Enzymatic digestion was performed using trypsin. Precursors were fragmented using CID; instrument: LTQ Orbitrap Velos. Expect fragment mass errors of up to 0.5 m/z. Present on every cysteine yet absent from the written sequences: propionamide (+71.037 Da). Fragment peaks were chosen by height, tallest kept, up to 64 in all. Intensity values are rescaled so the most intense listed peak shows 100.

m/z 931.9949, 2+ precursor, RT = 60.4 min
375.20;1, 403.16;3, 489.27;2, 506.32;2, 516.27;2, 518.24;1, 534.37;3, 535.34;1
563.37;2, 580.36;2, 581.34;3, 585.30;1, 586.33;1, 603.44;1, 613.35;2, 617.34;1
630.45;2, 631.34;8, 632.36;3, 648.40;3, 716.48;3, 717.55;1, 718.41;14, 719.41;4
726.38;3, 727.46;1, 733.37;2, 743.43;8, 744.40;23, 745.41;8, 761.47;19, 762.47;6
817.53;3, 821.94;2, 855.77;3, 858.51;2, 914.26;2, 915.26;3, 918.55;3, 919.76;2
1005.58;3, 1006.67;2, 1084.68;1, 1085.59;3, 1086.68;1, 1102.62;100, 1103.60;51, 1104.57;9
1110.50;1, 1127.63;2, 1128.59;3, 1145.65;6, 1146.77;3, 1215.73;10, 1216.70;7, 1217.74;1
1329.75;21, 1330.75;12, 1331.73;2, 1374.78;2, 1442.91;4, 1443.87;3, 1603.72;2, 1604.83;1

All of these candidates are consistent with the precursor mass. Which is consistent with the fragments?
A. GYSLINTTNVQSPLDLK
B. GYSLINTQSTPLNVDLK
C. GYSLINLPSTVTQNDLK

Result: C, GYSLINLPSTVTQNDLK.

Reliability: almost certain, 99%
Fragment annotation:
y10	1102.62
y10 iso1	1103.60
b7-NH3	744.40
y12	1329.75
b7	761.47
y6	718.41
y12 iso1	1330.75
y11	1215.73
b6-NH3	631.34
b7-H2O	743.43
b7-NH3 iso1	745.41
y11 iso1	1216.70
b11	1145.65
b7 iso1	762.47
y6 iso1	719.41
y13	1442.91
b11 iso1	1146.77
y8	918.55
b6	648.40
b11-NH3	1128.59
y10-NH3	1085.59
y13 iso1	1443.87
b4-H2O	403.16
b5	534.37
y9	1005.58
y7	817.53
b6-NH3 iso1	632.36
y15 2+	821.94
y4	489.27
b5-H2O	516.27
b6-H2O	630.45
b11-H2O	1127.63
b13	1374.78
b8	858.51
y9 iso1	1006.67
y10-NH3 iso1	1086.68
y5	617.34